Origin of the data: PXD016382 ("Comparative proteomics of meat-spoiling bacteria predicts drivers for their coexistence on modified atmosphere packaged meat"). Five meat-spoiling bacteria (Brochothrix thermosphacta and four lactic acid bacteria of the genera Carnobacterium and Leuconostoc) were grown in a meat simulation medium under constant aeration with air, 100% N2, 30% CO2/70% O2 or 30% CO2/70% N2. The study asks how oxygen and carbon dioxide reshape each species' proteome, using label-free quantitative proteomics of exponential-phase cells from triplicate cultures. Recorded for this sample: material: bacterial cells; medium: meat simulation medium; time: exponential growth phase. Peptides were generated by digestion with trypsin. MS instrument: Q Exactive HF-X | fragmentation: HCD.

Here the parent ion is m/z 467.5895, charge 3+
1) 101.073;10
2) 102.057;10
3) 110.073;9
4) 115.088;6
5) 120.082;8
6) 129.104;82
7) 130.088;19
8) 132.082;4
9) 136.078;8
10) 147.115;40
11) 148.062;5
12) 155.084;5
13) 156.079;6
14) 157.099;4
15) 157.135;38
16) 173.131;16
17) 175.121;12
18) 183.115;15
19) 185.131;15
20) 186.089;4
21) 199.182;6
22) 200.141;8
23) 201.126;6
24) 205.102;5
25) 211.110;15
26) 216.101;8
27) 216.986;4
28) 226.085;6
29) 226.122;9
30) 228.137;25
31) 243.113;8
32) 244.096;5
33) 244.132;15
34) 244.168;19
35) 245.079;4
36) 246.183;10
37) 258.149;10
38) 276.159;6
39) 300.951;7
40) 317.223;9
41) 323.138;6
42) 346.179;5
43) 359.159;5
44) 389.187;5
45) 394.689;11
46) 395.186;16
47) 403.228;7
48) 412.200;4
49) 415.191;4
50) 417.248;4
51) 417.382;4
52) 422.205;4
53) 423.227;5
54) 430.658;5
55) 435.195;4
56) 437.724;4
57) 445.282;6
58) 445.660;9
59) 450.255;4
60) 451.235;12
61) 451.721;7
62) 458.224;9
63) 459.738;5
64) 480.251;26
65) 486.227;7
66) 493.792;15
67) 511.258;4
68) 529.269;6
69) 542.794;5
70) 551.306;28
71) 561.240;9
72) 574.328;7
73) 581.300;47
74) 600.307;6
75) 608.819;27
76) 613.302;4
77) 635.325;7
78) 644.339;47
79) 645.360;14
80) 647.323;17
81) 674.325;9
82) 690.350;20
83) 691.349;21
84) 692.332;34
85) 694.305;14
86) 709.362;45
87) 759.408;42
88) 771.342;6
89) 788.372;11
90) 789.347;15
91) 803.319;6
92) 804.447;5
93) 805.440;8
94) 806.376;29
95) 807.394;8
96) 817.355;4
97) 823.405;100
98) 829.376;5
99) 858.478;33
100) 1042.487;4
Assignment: IADDKVNAEQAVK - near certain
Mods: none | Chemical formula: C59H101N17O22 | Theoretical neutral mass: 1399.7307 Da | Mass error: +11.4 ppm | Backbone bonds with an ion: 12 of 12 | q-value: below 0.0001
Interpreted peaks: 101.07 immonium Q | 102.06 immonium E | 129.10 y1-H2O | 130.09 y1-NH3 | 147.12 y1 | 157.14 a2 | 185.13 b2 | 246.18 y2 | 317.22 y3 | 359.16 internal DDK | 415.19 b4 | 445.28 y4 | 493.79 y9²⁺ | 542.79 y10-NH3²⁺ | 551.31 y10²⁺ | 574.33 y5 | 600.31 y11-NH3²⁺ | 608.82 y11²⁺ | 644.34 y12²⁺ | 645.36 y6 | 759.41 y7 | 858.48 y8